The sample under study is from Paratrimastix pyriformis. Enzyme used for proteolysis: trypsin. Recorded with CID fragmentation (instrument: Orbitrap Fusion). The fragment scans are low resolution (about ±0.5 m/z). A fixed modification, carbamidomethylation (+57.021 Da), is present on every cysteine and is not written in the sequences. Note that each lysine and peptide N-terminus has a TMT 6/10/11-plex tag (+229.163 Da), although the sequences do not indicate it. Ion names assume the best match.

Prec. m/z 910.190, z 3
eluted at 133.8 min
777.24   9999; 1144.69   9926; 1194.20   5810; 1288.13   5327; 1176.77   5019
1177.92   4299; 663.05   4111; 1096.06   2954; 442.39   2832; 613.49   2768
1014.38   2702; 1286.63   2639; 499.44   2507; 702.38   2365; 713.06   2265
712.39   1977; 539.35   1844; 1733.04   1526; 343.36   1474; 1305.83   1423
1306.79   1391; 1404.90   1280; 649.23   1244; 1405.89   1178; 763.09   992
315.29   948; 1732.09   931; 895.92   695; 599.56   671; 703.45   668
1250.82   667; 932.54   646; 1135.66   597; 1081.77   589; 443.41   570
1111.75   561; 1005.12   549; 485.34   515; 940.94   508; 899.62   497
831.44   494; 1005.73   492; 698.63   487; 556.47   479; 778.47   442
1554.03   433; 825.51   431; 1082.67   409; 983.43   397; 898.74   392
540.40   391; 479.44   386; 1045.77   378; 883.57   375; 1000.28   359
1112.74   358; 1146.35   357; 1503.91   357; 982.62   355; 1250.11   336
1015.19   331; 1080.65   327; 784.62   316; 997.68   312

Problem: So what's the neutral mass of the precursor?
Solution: Using (m/z − 1.00728) × 3, the mass is 2727.548 Da.

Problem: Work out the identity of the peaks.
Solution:
702.38,y6
831.44,y7 +E
932.54,y8 +T
1176.77,y10 +PF
1305.83,y11 +E
1404.90,y12 +V
1503.91,y13 +V
1732.09,y15 +PM
343.36,b1 +I
997.68,b5
499.44,b5++
613.49,b7++ +PM
663.05,b8++ +V
712.39,b9++ +V
777.24,b10++ +E
825.51,b11++ +P
1014.38,b14++ +FTE
315.29,a1
442.39,y4 or b2
539.35,y5 or b3
1096.06,b15++ or y17++
703.45,y6 isotope
1177.92,y10 isotope
1306.79,y11 isotope
1405.89,y12 isotope

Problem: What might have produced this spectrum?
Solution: IVPTKPMVVEPFTEYPPLGR (99%)

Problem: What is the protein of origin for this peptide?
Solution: Elongation factor 1-alpha (PAPYR_8223, A0ABQ8UB07), residues 400 to 419 (not unique: other genes encoding it, 1).

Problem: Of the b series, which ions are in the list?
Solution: b1, b5, b7, b8, b9, b10, b11 and b14.

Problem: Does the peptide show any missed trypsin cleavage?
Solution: No, none.